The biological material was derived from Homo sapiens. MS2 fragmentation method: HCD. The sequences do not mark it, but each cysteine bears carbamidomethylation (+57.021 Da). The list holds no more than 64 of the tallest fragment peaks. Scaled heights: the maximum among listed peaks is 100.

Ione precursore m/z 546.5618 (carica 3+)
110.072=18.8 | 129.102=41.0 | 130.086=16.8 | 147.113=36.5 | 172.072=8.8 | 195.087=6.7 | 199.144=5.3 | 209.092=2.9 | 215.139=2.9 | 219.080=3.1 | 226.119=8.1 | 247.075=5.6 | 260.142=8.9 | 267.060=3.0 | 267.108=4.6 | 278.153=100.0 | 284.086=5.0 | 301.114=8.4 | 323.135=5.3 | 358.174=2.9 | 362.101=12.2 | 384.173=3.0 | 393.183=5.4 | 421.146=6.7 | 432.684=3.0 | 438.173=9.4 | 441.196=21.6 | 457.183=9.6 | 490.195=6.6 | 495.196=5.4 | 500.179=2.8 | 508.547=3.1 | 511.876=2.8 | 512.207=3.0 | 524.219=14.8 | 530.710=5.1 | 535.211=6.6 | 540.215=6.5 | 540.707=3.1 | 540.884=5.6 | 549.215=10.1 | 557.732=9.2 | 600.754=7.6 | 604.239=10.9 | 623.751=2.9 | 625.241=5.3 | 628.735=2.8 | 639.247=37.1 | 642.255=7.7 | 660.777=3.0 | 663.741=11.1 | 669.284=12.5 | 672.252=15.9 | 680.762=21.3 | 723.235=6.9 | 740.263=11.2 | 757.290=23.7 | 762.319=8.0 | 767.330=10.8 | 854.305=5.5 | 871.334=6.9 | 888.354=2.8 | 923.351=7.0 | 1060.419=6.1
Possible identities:
* NGEHGFDNKDMDMK, very high, 99%
Precursor error: +1.6 ppm
Matched intensity: 81%
Bonds covered: 12 of 13
From protein: Ectonucleotide pyrophosphatase/phosphodiesterase family member 7 (ENPP7, Q6UWV6)
Location: 350-363
Taxon: Homo sapiens
Neutral mass: 1636.664 Da
Matched peaks:
- 278.153: y2
- 129.102: y1-H2O
- 639.247: y5
- 147.113: y1
- 757.290: b7
- 441.196: y7 2+
- 680.762: b12 2+
- 110.072: immonium H
- 130.086: y1-NH3
- 672.252: b12-NH3 2+
- 524.219: y4
- 669.284: y11 2+
- 362.101: int. DMD
- 740.263: b7-NH3
- 549.215: b10-NH3 2+
- 457.183: int. HGFD
- 438.173: b4
- 557.732: b10 2+
- 260.142: y2-H2O
- 172.072: b2
- 301.114: b3
- 762.319: y13 2+
- 600.754: y10 2+
- 871.334: b8
- 195.087: int. HG
- 421.146: b4-NH3
- 490.195: y8-NH3 2+
- 540.884: precursor-NH3 3+
- 247.075: int. DM
- 854.305: b8-NH3
- 495.196: b5
- 393.183: y3
- 625.241: b6-NH3
- 284.086: b3-NH3
- 267.108: int. EH
- 219.080: int. DM-CO
- 508.547: y13 3+
- 384.173: y6 2+
- 432.684: y7-NH3 2+
- 660.777: y11-NH3 2+
- 358.174: int. DNK